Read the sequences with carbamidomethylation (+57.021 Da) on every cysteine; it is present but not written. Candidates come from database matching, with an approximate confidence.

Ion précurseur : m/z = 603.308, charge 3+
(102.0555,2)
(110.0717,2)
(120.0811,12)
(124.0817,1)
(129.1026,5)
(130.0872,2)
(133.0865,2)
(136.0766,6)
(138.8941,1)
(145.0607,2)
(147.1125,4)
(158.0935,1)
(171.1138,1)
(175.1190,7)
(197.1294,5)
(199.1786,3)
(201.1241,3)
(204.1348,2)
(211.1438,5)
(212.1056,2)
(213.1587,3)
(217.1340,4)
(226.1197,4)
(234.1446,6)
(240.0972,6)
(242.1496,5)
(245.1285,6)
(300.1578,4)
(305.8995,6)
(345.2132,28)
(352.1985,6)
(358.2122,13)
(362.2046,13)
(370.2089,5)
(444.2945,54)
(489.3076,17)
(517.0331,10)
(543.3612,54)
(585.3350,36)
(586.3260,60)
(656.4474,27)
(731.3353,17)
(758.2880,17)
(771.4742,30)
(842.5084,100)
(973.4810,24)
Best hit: SGETEDSFIADLVVGLR
Confidence in the match: 0.90
Theoretical neutral mass: 1806.9000 Da
Explained intensity: 48%
Residues the ladder does not order: S1-G2, E3-I9, V14-L16
What each peak is: 102.0555 -> immonium E; 120.0811 -> immonium F; 145.0607 -> b2; 158.0935 -> y1-NH3; 171.1138 -> internal GL; 175.1190 -> y1; 213.1587 -> internal LV; 300.1578 -> internal IAD; 444.2945 -> y4; 543.3612 -> y5; 656.4474 -> y6; 771.4742 -> y7; 842.5084 -> y8

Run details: The study covers Homo sapiens and Toxoplasma gondii RH. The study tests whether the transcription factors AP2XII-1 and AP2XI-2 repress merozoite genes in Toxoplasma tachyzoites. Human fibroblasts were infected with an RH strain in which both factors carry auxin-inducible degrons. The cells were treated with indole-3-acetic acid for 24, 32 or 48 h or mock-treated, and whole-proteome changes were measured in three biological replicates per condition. Sample conditions: strain: RH AP2XII-1 mAID / AP2XI-2 mAID; material: infected human foreskin fibroblast cells; genotype: AP2XII-1 and AP2XI-2 conditional double knockdown (auxin-inducible degron); treatment: indole-3-acetic acid (AP2 depletion); time: 48 h; medium: DMEM with 10% fetal bovine serum. The enzyme used for digestion was trypsin. The spectra were recorded on Q Exactive HF.